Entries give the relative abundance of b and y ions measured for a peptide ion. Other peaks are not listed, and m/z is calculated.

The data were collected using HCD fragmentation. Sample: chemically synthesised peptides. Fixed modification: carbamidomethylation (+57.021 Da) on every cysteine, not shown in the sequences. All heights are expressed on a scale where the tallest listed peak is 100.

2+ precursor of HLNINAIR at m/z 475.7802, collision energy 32
peak_mz: 700.410, intensity: 100, assignment: y6;
peak_mz: 813.494, intensity: 60, assignment: y7;
peak_mz: 251.150, intensity: 47, assignment: b2;
peak_mz: 175.119, intensity: 14, assignment: y1;
peak_mz: 586.367, intensity: 12, assignment: y5;
peak_mz: 473.283, intensity: 7, assignment: y4;
peak_mz: 663.357, intensity: 5, assignment: b6;
peak_mz: 365.193, intensity: 4, assignment: b3;
peak_mz: 359.240, intensity: 3, assignment: y3;
peak_mz: 592.320, intensity: 2, assignment: b5;
peak_mz: 478.277, intensity: 2, assignment: b4;
peak_mz: 776.441, intensity: 2, assignment: b7;
peak_mz: 288.203, intensity: 1, assignment: y2;
peak_mz: 332.182, intensity: 1, assignment: b6^2;
peak_mz: 296.664, intensity: 1, assignment: b5^2

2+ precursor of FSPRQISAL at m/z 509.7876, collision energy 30
peak_mz: 784.468, intensity: 100, assignment: y7;
peak_mz: 887.473, intensity: 45, assignment: b8;
peak_mz: 816.436, intensity: 38, assignment: b7;
peak_mz: 132.102, intensity: 36, assignment: y1;
peak_mz: 235.108, intensity: 31, assignment: b2;
peak_mz: 203.139, intensity: 27, assignment: y2;
peak_mz: 729.404, intensity: 26, assignment: b6;
peak_mz: 392.737, intensity: 21, assignment: y7^2;
peak_mz: 871.500, intensity: 14, assignment: y8;
peak_mz: 616.320, intensity: 10, assignment: b5;
peak_mz: 408.722, intensity: 8, assignment: b7^2;
peak_mz: 290.171, intensity: 6, assignment: y3;
peak_mz: 444.240, intensity: 6, assignment: b8^2;
peak_mz: 687.415, intensity: 4, assignment: y6;
peak_mz: 488.262, intensity: 3, assignment: b4;
peak_mz: 365.206, intensity: 3, assignment: b6^2;
peak_mz: 308.664, intensity: 3, assignment: b5^2

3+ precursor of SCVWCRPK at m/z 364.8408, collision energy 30
peak_mz: 560.297, intensity: 100, assignment: y4;
peak_mz: 746.377, intensity: 99, assignment: y5;
peak_mz: 373.692, intensity: 36, assignment: y5^2;
peak_mz: 248.070, intensity: 21, assignment: b2;
peak_mz: 400.267, intensity: 14, assignment: y3;
peak_mz: 244.166, intensity: 13, assignment: y2;
peak_mz: 423.226, intensity: 10, assignment: y6^2;
peak_mz: 845.445, intensity: 6, assignment: y6;
peak_mz: 147.113, intensity: 6, assignment: y1;
peak_mz: 280.652, intensity: 5, assignment: y4^2

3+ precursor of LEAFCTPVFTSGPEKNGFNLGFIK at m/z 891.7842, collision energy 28
peak_mz: 976.517, intensity: 100, assignment: y18^2;
peak_mz: 243.134, intensity: 89, assignment: b2;
peak_mz: 314.171, intensity: 59, assignment: b3;
peak_mz: 1107.057, intensity: 58, assignment: y20^2;
peak_mz: 1027.041, intensity: 48, assignment: y19^2;
peak_mz: 1216.109, intensity: 36, assignment: y22^2;
peak_mz: 1180.591, intensity: 30, assignment: y21^2;
peak_mz: 878.457, intensity: 15, assignment: y16^2;
peak_mz: 461.239, intensity: 10, assignment: b4;
peak_mz: 804.923, intensity: 8, assignment: y15^2;
peak_mz: 1009.547, intensity: 8, assignment: y9;
peak_mz: 260.197, intensity: 7, assignment: y2;
peak_mz: 464.287, intensity: 6, assignment: y4;
peak_mz: 147.113, intensity: 5, assignment: y1;
peak_mz: 1363.737, intensity: 5, assignment: y12;
peak_mz: 927.991, intensity: 4, assignment: y17^2;
peak_mz: 1507.790, intensity: 4, assignment: y14;
peak_mz: 1280.631, intensity: 4, assignment: y23^2;
peak_mz: 895.504, intensity: 4, assignment: y8;
peak_mz: 754.399, intensity: 4, assignment: y14^2;
peak_mz: 1420.758, intensity: 4, assignment: y13;
peak_mz: 710.883, intensity: 3, assignment: y13^2;
peak_mz: 722.318, intensity: 3, assignment: b6;
peak_mz: 1137.641, intensity: 3, assignment: y10;
peak_mz: 1608.838, intensity: 3, assignment: y15;
peak_mz: 682.372, intensity: 3, assignment: y12^2;
peak_mz: 407.265, intensity: 2, assignment: y3;
peak_mz: 691.414, intensity: 2, assignment: y6;
peak_mz: 577.371, intensity: 2, assignment: y5;
peak_mz: 621.270, intensity: 2, assignment: b5;
peak_mz: 1755.906, intensity: 2, assignment: y16

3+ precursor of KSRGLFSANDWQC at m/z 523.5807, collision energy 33
peak_mz: 179.048, intensity: 100, assignment: y1;
peak_mz: 538.778, intensity: 63, assignment: b10^2;
peak_mz: 631.817, intensity: 13, assignment: b11^2;
peak_mz: 1076.548, intensity: 11, assignment: b10;
peak_mz: 481.264, intensity: 8, assignment: b9^2;
peak_mz: 695.847, intensity: 8, assignment: b12^2;
peak_mz: 424.243, intensity: 5, assignment: b8^2;
peak_mz: 689.409, intensity: 5, assignment: b6;
peak_mz: 307.107, intensity: 4, assignment: y2;
peak_mz: 388.724, intensity: 3, assignment: b7^2;
peak_mz: 961.521, intensity: 3, assignment: b9;
peak_mz: 542.341, intensity: 3, assignment: b5;
peak_mz: 847.478, intensity: 3, assignment: b8;
peak_mz: 345.208, intensity: 2, assignment: b6^2;
peak_mz: 776.441, intensity: 2, assignment: b7;
peak_mz: 1262.628, intensity: 1, assignment: b11;
peak_mz: 372.235, intensity: 1, assignment: b3;
peak_mz: 429.257, intensity: 1, assignment: b4;
peak_mz: 216.134, intensity: 1, assignment: b2;
peak_mz: 186.621, intensity: 1, assignment: b3^2

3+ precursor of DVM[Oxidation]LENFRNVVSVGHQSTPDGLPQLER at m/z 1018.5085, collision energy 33
peak_mz: 1024.542, intensity: 100, assignment: y9;
peak_mz: 812.462, intensity: 67, assignment: y7;
peak_mz: 1212.622, intensity: 64, assignment: y11;
peak_mz: 642.357, intensity: 38, assignment: y5;
peak_mz: 1340.680, intensity: 24, assignment: y12;
peak_mz: 1125.590, intensity: 23, assignment: y10;
peak_mz: 362.138, intensity: 18, assignment: b3;
peak_mz: 175.119, intensity: 17, assignment: y1;
peak_mz: 1576.779, intensity: 16, assignment: b14;
peak_mz: 739.373, intensity: 14, assignment: y13^2;
peak_mz: 921.452, intensity: 13, assignment: b16^2;
peak_mz: 215.103, intensity: 12, assignment: b2;
peak_mz: 857.422, intensity: 11, assignment: b15^2;
peak_mz: 1519.757, intensity: 9, assignment: b13;
peak_mz: 1333.657, intensity: 8, assignment: b11;
peak_mz: 1534.761, intensity: 8, assignment: y14;
peak_mz: 767.884, intensity: 7, assignment: y14^2;
peak_mz: 927.489, intensity: 7, assignment: y8;
peak_mz: 1420.689, intensity: 6, assignment: b12;
peak_mz: 1234.589, intensity: 6, assignment: b10;
peak_mz: 860.934, intensity: 5, assignment: y16^2;
peak_mz: 1015.492, intensity: 5, assignment: b18^2;
peak_mz: 617.798, intensity: 5, assignment: b10^2;
peak_mz: 964.968, intensity: 5, assignment: b17^2;
peak_mz: 817.418, intensity: 4, assignment: y15^2;
peak_mz: 1168.609, intensity: 4, assignment: y21^2;
peak_mz: 1135.520, intensity: 3, assignment: b9;
peak_mz: 417.246, intensity: 3, assignment: y3;
peak_mz: 568.264, intensity: 3, assignment: b9^2;
peak_mz: 304.162, intensity: 3, assignment: y2;
peak_mz: 910.469, intensity: 3, assignment: y17^2;
peak_mz: 755.441, intensity: 3, assignment: y6

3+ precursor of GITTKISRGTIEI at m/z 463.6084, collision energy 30
peak_mz: 132.102, intensity: 100, assignment: y1;
peak_mz: 629.362, intensity: 67, assignment: b12^2;
peak_mz: 564.840, intensity: 40, assignment: b11^2;
peak_mz: 508.298, intensity: 38, assignment: b10^2;
peak_mz: 171.113, intensity: 37, assignment: b2;
peak_mz: 609.856, intensity: 29, assignment: y11^2;
peak_mz: 272.160, intensity: 15, assignment: b3;
peak_mz: 508.809, intensity: 13, assignment: y9^2;
peak_mz: 857.520, intensity: 11, assignment: b8;
peak_mz: 429.264, intensity: 9, assignment: b8^2;
peak_mz: 501.303, intensity: 6, assignment: b5;
peak_mz: 1016.610, intensity: 6, assignment: y9

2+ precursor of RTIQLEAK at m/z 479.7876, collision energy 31
peak_mz: 147.113, intensity: 100, assignment: y1;
peak_mz: 741.425, intensity: 86, assignment: b6;
peak_mz: 218.150, intensity: 58, assignment: y2;
peak_mz: 812.462, intensity: 31, assignment: b7;
peak_mz: 612.383, intensity: 29, assignment: b5;
peak_mz: 499.299, intensity: 23, assignment: b4;
peak_mz: 250.153, intensity: 9, assignment: b4^2;
peak_mz: 371.240, intensity: 5, assignment: b3

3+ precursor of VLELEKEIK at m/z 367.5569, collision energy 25
peak_mz: 501.298, intensity: 100, assignment: y8^2;
peak_mz: 759.461, intensity: 37, assignment: y6;
peak_mz: 444.755, intensity: 32, assignment: y7^2;
peak_mz: 260.197, intensity: 19, assignment: y2;
peak_mz: 646.377, intensity: 14, assignment: y5;
peak_mz: 147.113, intensity: 12, assignment: y1;
peak_mz: 380.234, intensity: 11, assignment: y6^2;
peak_mz: 888.504, intensity: 10, assignment: y7;
peak_mz: 517.334, intensity: 9, assignment: y4;
peak_mz: 213.160, intensity: 7, assignment: b2;
peak_mz: 389.239, intensity: 4, assignment: y3;
peak_mz: 342.202, intensity: 2, assignment: b3;
peak_mz: 323.692, intensity: 1, assignment: y5^2;
peak_mz: 259.171, intensity: 1, assignment: y4^2;
peak_mz: 841.467, intensity: 1, assignment: b7

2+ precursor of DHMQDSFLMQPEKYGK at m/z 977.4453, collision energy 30
peak_mz: 253.093, intensity: 100, assignment: b2;
peak_mz: 721.388, intensity: 97, assignment: y6;
peak_mz: 919.932, intensity: 50, assignment: y15^2;
peak_mz: 1233.503, intensity: 46, assignment: b10;
peak_mz: 384.134, intensity: 44, assignment: b3;
peak_mz: 974.404, intensity: 40, assignment: b8;
peak_mz: 367.198, intensity: 30, assignment: y3;
peak_mz: 851.402, intensity: 30, assignment: y14^2;
peak_mz: 980.487, intensity: 27, assignment: y8;
peak_mz: 1105.444, intensity: 25, assignment: b9;
peak_mz: 627.219, intensity: 25, assignment: b5;
peak_mz: 1327.672, intensity: 24, assignment: y11;
peak_mz: 512.192, intensity: 22, assignment: b4;
peak_mz: 1570.757, intensity: 21, assignment: y13;
peak_mz: 861.320, intensity: 19, assignment: b7;
peak_mz: 1701.797, intensity: 19, assignment: y14;
peak_mz: 1093.571, intensity: 12, assignment: y9;
peak_mz: 495.293, intensity: 11, assignment: y4;
peak_mz: 875.882, intensity: 9, assignment: b14^2;
peak_mz: 849.446, intensity: 9, assignment: y7;
peak_mz: 1442.698, intensity: 7, assignment: y12

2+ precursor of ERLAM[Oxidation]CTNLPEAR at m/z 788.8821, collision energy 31
peak_mz: 246.156, intensity: 100, assignment: y2;
peak_mz: 724.361, intensity: 37, assignment: y12^2;
peak_mz: 175.119, intensity: 32, assignment: y1;
peak_mz: 1331.608, intensity: 31, assignment: b11;
peak_mz: 472.251, intensity: 29, assignment: y4;
peak_mz: 1105.513, intensity: 19, assignment: b9;
peak_mz: 800.426, intensity: 13, assignment: y7;
peak_mz: 960.457, intensity: 12, assignment: y8;
peak_mz: 286.151, intensity: 10, assignment: b2;
peak_mz: 699.378, intensity: 9, assignment: y6;
peak_mz: 585.336, intensity: 8, assignment: y5;
peak_mz: 992.429, intensity: 7, assignment: b8;
peak_mz: 1402.645, intensity: 7, assignment: b12;
peak_mz: 1178.529, intensity: 5, assignment: y10;
peak_mz: 1107.492, intensity: 5, assignment: y9;
peak_mz: 1291.613, intensity: 4, assignment: y11;
peak_mz: 470.272, intensity: 4, assignment: b4;
peak_mz: 554.250, intensity: 4, assignment: y9^2;
peak_mz: 496.718, intensity: 3, assignment: b8^2;
peak_mz: 399.235, intensity: 3, assignment: b3;
peak_mz: 375.199, intensity: 2, assignment: y3;
peak_mz: 553.260, intensity: 2, assignment: b9^2

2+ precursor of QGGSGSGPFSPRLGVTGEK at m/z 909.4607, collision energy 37
peak_mz: 956.552, intensity: 100, assignment: y9;
peak_mz: 1287.706, intensity: 80, assignment: y12;
peak_mz: 1043.584, intensity: 63, assignment: y10;
peak_mz: 1344.727, intensity: 58, assignment: y13;
peak_mz: 434.225, intensity: 48, assignment: y4;
peak_mz: 147.113, intensity: 47, assignment: y1;
peak_mz: 333.177, intensity: 40, assignment: y3;
peak_mz: 1488.781, intensity: 28, assignment: y15;
peak_mz: 1431.759, intensity: 26, assignment: y14;
peak_mz: 590.314, intensity: 24, assignment: y6;
peak_mz: 836.408, intensity: 23, assignment: b18^2;
peak_mz: 1190.653, intensity: 22, assignment: y11;
peak_mz: 644.356, intensity: 22, assignment: y12^2;
peak_mz: 186.087, intensity: 18, assignment: b2;
peak_mz: 243.109, intensity: 14, assignment: b3;
peak_mz: 276.155, intensity: 13, assignment: y2;
peak_mz: 1689.855, intensity: 13, assignment: y18;
peak_mz: 1632.834, intensity: 11, assignment: y17;
peak_mz: 672.867, intensity: 10, assignment: y13^2;
peak_mz: 859.500, intensity: 8, assignment: y8;
peak_mz: 716.383, intensity: 8, assignment: y14^2;
peak_mz: 703.398, intensity: 8, assignment: y7;
peak_mz: 744.894, intensity: 8, assignment: y15^2;
peak_mz: 1575.812, intensity: 7, assignment: y16;
peak_mz: 845.431, intensity: 7, assignment: y18^2